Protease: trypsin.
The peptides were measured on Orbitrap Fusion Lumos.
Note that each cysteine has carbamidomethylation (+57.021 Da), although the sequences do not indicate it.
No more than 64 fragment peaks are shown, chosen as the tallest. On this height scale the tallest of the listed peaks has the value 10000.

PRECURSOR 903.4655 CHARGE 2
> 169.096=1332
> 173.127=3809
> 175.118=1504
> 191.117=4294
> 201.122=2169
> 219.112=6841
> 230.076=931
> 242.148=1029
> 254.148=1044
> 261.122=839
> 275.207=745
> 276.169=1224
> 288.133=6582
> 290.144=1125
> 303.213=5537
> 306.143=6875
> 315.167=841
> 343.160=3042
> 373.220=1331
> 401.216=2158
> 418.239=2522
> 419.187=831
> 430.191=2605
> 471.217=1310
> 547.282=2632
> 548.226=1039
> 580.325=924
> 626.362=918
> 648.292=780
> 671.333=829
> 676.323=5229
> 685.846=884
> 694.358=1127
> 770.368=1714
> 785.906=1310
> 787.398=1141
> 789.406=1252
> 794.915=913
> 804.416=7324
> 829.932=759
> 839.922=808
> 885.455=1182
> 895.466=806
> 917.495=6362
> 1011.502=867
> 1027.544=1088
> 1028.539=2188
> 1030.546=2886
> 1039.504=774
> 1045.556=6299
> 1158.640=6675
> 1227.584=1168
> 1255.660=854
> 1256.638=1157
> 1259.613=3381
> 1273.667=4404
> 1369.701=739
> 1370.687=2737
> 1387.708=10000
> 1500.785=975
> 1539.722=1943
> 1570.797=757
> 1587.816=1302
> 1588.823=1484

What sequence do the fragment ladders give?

Taking the precursor at m/z 903.4655 with its charge of 2+, we get a neutral mass of 1804.916 Da.

y series, read from the C-terminus, beginning at water plus a proton (19.018):
y2 303.213: +284.195 = maybe K + R; order not shown
y3 418.239: +115.026 = D
y4 547.282: +129.043 = E
y5 676.323: +129.041 = E
y6 804.416: +128.093 = K
y7 917.495: +113.079 = L/I
y8 1045.556: +128.061 = Q
y9 1158.640: +113.084 = L/I
y10 1273.667: +115.027 = D
y11 1387.708: +114.041 = N
y12 1500.785: +113.077 = L/I
y13 1587.816: +87.031 = S
From the end of the y ladder to the whole peptide (MH+): 218.11 = maybe A + F; order not shown

The b-ion series, read from the N-terminus, with a start of 1.007 (one proton):
b2 219.112: +218.105 = maybe A + F; order not shown
b3 306.143: +87.031 = S
b 648.292: +342.149 = a gap that this step does not resolve

From these steps alone: [218.105 Da]SLNDLQLKEED[284.195 Da]. Each L may be isoleucine.

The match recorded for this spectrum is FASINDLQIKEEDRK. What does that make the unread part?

FA accounts for the 218.105 gap (calc. 218.106).
RK accounts for the 284.195 gap (calc. 284.196).
Its calculated mass is 1804.932 Da, and the precursor gives 1804.916.

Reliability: near certain
Ions assigned: 1387.708 is y11 | 804.416 is y6 | 306.143 is b3 | 219.112 is b2 | 1158.640 is y9 | 288.133 is b3-H2O | 917.495 is y7 | 1045.556 is y8 | 303.213 is y2 | 676.323 is y5 | 1273.667 is y10 | 191.117 is a2 | 173.127 is internal SI-CO | 343.160 is internal IND | 1370.687 is b12-H2O | 547.282 is y4 | 430.191 is internal SIND | 418.239 is y3 | 1028.539 is y8-NH3 | 201.122 is internal SI | 401.216 is b4-H2O | 1588.823 is y13 M+1 | 471.217 is internal NDLQ | 785.906 is y13-NH3 2+ | 1587.816 is y13 | 1256.638 is y10-NH3 | 787.398 is y6-NH3 | 694.358 is y11 2+ | 1027.544 is y8-H2O | 242.148 is internal LQ | 1500.785 is y12 | 230.076 is internal ND | 685.846 is b12-H2O 2+ | 1255.660 is y10-H2O | 315.167 is internal SIN | 648.292 is b6 | 829.932 is y14 2+ | 1570.797 is y13-NH3 | 1369.701 is y11-H2O